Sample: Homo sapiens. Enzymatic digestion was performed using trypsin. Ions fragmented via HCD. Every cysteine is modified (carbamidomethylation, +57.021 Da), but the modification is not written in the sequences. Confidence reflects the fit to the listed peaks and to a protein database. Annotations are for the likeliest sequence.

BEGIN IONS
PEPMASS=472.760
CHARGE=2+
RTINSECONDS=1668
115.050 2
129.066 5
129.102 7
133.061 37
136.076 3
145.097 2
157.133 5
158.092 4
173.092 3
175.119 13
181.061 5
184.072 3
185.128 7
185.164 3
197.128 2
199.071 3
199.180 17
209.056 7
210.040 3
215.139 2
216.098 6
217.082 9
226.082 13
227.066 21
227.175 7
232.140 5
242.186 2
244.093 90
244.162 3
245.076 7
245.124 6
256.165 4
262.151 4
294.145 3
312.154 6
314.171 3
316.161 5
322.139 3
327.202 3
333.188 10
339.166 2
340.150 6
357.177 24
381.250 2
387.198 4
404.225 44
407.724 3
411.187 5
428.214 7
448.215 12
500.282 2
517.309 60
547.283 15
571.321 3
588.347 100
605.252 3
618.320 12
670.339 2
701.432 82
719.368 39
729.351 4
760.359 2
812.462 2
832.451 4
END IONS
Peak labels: int LA-CO = 157.13 | y1-NH3 = 158.09 | y1 = 175.12 | int LA = 185.13 | a2 = 216.10 | b2-H2O = 226.08 | b2-NH3 = 227.07 | b2 = 244.09 | y2-NH3 = 245.12 | int AIA = 256.17 | y2 = 262.15 | y3-NH3 = 316.16 | int AIAA = 327.20 | y3 = 333.19 | b3-H2O = 339.17 | b3-NH3 = 340.15 | b3 = 357.18 | y4-NH3 = 387.20 | y4 = 404.23 | b4-NH3 = 411.19 | b4 = 428.21 | y5-NH3 = 500.28 | y5 = 517.31 | y6-NH3 = 571.32 | y6 = 588.35 | y7 = 701.43 | y8-NH3 = 812.46
Ranked matches:
1. DQLAIAASR, 0.99
Formula: C39H69N13O14
Theoretical neutral mass: 943.5087 Da
Share of listed intensity explained: 68%
Bond coverage: 7 of 8
Protein match: Zinc fingers and homeoboxes protein 2 (ZHX2, Q9Y6X8)
Taxon: Homo sapiens
Measured neutral mass: 943.505 Da
Stretches of unproven order: D1-Q2